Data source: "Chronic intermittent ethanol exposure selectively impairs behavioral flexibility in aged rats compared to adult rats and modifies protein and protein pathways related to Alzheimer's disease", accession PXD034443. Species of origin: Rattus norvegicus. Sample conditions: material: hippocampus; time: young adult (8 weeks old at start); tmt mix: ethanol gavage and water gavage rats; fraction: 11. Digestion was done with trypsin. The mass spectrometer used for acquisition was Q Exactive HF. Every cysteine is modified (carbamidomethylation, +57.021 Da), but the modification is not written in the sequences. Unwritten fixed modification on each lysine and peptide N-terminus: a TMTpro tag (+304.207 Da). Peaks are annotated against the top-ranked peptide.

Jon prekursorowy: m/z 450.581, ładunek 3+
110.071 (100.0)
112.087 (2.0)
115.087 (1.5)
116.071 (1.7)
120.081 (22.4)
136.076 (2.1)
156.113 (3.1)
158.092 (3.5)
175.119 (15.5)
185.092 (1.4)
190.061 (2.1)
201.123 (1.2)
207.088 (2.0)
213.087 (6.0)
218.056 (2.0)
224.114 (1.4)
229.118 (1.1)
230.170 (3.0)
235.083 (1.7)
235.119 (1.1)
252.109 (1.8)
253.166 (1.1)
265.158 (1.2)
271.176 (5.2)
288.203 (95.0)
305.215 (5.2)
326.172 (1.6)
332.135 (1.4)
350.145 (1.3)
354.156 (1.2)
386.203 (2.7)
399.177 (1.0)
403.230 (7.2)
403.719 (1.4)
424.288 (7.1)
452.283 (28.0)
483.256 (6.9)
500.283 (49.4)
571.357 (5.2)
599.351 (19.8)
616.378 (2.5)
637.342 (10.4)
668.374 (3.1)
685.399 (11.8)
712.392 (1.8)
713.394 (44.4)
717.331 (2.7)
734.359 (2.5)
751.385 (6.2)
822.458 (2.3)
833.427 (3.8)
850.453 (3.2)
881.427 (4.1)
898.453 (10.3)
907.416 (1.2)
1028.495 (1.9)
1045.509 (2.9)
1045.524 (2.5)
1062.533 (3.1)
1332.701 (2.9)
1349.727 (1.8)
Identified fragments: 175.12 (y1), 288.20 (y2), 403.23 (y3), 500.28 (y4), 637.34 (y5), 751.39 (y6), 898.45 (y7), 452.28 (b1), 599.35 (b2), 713.39 (b3), 850.45 (b4), 1062.53 (b6), 158.09 (y1-NH3), 271.18 (y2-NH3), 386.20 (y3-NH3), 483.26 (y4-NH3), 734.36 (y6-NH3), 881.43 (y7-NH3), 833.43 (b4-NH3), 1045.51 (b6-NH3), 424.29 (a1), 571.36 (a2), 685.40 (a3), 822.46 (a4), 1349.73 (precursor), 185.09 (internal PD-CO), 201.12 (internal DL-CO), 213.09 (internal PD), 224.11 (internal NH-CO), 229.12 (internal DL), 235.12 (internal HP), 252.11 (internal NH), 326.17 (internal PDL), 350.15 (internal HPD), 399.18 (internal FNH), 110.07 (Imm-H), 112.09 (Imm-R-NH3), 120.08 (Imm-F), 305.22 (cleaved tag)
What it could be:
- FFNHPDLR [0.99]
PTMs: only the fixed ones; Calculated monoisotopic mass: 1348.7213 Da; Share of listed intensity explained: 92%; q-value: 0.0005; Peptide ends: one end was not made by the enzyme